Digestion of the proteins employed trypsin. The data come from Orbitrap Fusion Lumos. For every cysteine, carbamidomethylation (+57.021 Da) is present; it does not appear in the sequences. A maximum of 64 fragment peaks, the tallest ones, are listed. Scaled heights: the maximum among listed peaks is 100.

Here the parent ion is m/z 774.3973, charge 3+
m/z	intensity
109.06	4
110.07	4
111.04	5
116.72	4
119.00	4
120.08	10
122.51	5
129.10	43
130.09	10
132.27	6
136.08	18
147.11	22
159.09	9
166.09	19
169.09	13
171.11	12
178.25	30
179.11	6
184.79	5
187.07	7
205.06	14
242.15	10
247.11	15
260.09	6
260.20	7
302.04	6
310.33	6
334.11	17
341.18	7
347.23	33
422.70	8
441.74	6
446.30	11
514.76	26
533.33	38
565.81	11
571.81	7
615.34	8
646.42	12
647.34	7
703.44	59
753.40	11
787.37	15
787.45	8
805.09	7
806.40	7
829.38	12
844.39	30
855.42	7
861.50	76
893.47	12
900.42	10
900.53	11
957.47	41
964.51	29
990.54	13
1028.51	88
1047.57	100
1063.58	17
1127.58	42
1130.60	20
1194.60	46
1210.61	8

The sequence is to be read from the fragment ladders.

The precursor appears at m/z 774.3973 with charge 3+; its neutral mass is 2320.170 Da.

The y series goes from the C-terminus, and its starting value is water plus a proton (19.018):
y1 147.11: +128.09 = K
y2 260.20: +113.09 = L/I
y3 347.23: +87.03 = S
y4 446.30: +99.07 = V
y5 533.33: +87.03 = S
y6 646.42: +113.09 = L/I
y7 703.44: +57.02 = G
y9 861.50: +158.06 = a gap (could be A + S, or G + T, in either order)
y10 990.54: +129.04 = E
y11 1047.57: +57.03 = G
y12 1194.60: +147.03 = M(+15.99)
Subtracting the last y ion from MH+: 1126.58 = residues left unassigned

b fragments, read from the N-terminus, starting with one proton (1.007):
b? 787.37: +786.36 = residues left unassigned
b? 844.39: +57.02 = G
b? 957.47: +113.08 = L/I
b? 1028.51: +71.04 = A
b? 1127.58: +99.07 = V

That gives <gap 786.36>GLAVM[Oxidation]GE<gap 158.06>GLSVSLK; these steps do not settle the rest. L stands for leucine or isoleucine, which have the same mass.

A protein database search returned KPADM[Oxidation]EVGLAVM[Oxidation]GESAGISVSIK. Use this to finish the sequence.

The gap of 786.36 is KPADM[Oxidation]EV, calculated 786.358.
The gap of 158.06 is SA, calculated 158.069.
Its calculated mass is 2320.165 Da, and the precursor gives 2320.170.

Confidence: near certain
Fragment ions: {"1047.57": "y11", "1028.51": "b10", "861.50": "y9", "703.44": "y7", "1194.60": "y12", "129.10": "y1-H2O", "1127.58": "b11", "957.47": "b9", "533.33": "y5", "347.23": "y3", "844.39": "b8", "964.51": "b10-CH4SO", "514.76": "b10^2", "147.11": "y1", "1130.60": "y12-CH4SO", "1063.58": "b11-CH4SO", "334.11": "internal-ADM[Oxidation]", "787.37": "b7", "247.11": "internal-VM[Oxidation]", "205.06": "internal-M[Oxidation]G", "990.54": "y10", "171.11": "internal-GL", "893.47": "b9-CH4SO", "829.38": "b17-H2O^2", "646.42": "y6", "446.30": "y4", "242.15": "internal-GLA", "130.09": "y1-NH3", "615.34": "y13-CH4SO^2", "1210.61": "b12-CH4SO", "422.70": "b8^2", "647.34": "y13^2", "187.07": "internal-AD", "260.20": "y2"}